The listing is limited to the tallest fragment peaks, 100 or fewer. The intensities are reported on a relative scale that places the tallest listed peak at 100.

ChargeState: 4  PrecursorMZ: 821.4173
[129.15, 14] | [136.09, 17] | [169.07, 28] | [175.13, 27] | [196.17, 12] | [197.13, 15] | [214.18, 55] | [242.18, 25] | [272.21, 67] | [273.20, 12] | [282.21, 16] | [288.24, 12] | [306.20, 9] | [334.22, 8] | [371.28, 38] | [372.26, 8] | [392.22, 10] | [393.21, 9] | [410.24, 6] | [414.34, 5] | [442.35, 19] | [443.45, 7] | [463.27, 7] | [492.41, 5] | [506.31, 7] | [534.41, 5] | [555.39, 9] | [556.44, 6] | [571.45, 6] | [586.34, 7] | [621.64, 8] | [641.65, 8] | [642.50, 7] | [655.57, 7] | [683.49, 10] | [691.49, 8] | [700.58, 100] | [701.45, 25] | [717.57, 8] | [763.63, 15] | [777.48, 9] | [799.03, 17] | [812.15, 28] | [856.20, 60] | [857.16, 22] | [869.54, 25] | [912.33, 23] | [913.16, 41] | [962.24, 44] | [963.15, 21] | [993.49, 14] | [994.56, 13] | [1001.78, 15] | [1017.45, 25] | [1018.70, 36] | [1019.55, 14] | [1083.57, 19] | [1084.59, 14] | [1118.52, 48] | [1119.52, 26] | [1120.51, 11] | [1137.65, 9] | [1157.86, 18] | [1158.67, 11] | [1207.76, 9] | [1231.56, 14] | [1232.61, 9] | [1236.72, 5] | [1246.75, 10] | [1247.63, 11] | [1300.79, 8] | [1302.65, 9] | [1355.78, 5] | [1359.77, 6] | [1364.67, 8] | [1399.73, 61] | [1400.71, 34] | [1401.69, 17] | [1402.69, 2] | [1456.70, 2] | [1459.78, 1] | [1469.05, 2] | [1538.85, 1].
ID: WTHSGREIAVGDSEGQ(+0.98)IVIYDVGEQIAVPR
Conf.: favoured, 75%
Alternative assignments: none found
Neutral mass: 3281.640 Da
Fragment ions: {"175.13": "y1", "272.21": "y2", "371.28": "y3", "442.35": "y4", "555.39": "y5", "683.49": "y6", "869.54": "y8", "1083.57": "y10", "1246.75": "y11", "1359.77": "y12", "288.24": "b2", "1137.65": "b10", "655.57": "b12^2", "763.63": "b14^2", "856.20": "b16^2", "571.45": "b16^3", "913.16": "b17^2", "962.24": "b18^2", "1018.70": "b19^2", "1207.76": "b22^2", "1300.79": "b24^2", "1364.67": "b25^2", "1355.78": "b25-H2O^2", "136.09": "immonium Y", "372.26": "y3 M+1", "443.45": "y4 M+1", "1084.59": "y10 M+1"}

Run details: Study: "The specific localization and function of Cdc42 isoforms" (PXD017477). Species of origin: Homo sapiens. Sample details: strain: HEK; material: cell lysate; extract: GFP-Trap immunoprecipitation, on-bead trypsin/LysC digest; time: 2 days after transfection. Peptides were generated by digestion with trypsin. Mass spectrometer Orbitrap Fusion, fragmentation HCD. Fragment tolerance: 0.5 m/z.